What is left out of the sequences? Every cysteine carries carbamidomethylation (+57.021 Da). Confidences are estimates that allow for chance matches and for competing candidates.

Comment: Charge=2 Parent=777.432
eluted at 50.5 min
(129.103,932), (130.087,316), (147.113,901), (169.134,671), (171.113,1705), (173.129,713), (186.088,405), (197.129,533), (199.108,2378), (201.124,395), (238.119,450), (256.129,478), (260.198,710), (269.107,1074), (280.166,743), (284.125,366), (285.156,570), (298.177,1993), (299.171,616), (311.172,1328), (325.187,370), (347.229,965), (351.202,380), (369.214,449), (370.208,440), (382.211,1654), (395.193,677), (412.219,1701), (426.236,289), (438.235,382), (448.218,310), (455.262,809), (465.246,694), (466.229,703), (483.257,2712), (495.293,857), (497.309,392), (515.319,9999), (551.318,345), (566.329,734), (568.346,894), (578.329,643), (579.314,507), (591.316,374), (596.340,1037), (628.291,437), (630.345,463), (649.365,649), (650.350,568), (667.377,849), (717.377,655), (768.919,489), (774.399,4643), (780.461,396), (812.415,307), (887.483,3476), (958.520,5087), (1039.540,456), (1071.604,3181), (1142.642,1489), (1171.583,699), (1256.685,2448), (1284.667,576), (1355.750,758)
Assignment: TPVNALALGSDPASLK
Certainty: 99%
Molecular formula: C68H116N18O23
Calculated mass: 1552.8461 Da
Intensity explained: 92%
Protein: Talin-2-like (LOC116304195, A0A6P8IU60)
Order not shown by the fragments: T1-P2, P12-A13
Fragment assignments: 129.103 is y1-H2O, 130.087 is y1-NH3, 147.113 is y1, 169.134 is internal PV-CO, 171.113 is a2, 173.129 is internal SL-CO, 186.088 is internal NA, 197.129 is internal PV, 199.108 is b2, 201.124 is internal SL, 238.119 is internal PAS-H2O, 256.129 is internal PAS, 260.198 is y2, 280.166 is b3-H2O, 284.125 is internal DPA, 285.156 is internal VNA, 298.177 is b3, 299.171 is internal NAL, 311.172 is internal PVN, 347.229 is y3, 369.214 is internal PASL, 370.208 is internal NALA, 382.211 is internal PVNA, 395.193 is b4-NH3, 412.219 is b4, 455.262 is a5, 465.246 is b5-H2O, 466.229 is b5-NH3, 483.257 is b5, 495.293 is internal PVNAL, 497.309 is y5-H2O, 515.319 is y5, 566.329 is internal PVNALA, 568.346 is a6, 578.329 is b6-H2O, 579.314 is b6-NH3, 596.340 is b6, 630.345 is y6, 649.365 is b7-H2O, 650.350 is b7-NH3, 667.377 is b7, 717.377 is y7, 768.919 is prec-NH3²⁺, 774.399 is y8, 780.461 is b8, 887.483 is y9, 958.520 is y10, 1039.540 is b11, 1071.604 is y11, 1142.642 is y12, 1256.685 is y13, 1355.750 is y14

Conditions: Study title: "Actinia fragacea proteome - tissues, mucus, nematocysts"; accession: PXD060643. Species: Actinia fragacea. The sample: extract: SDT buffer protein extract, trypsin digest. Protease: trypsin. Spectra were recorded on Q Exactive HF using HCD fragmentation.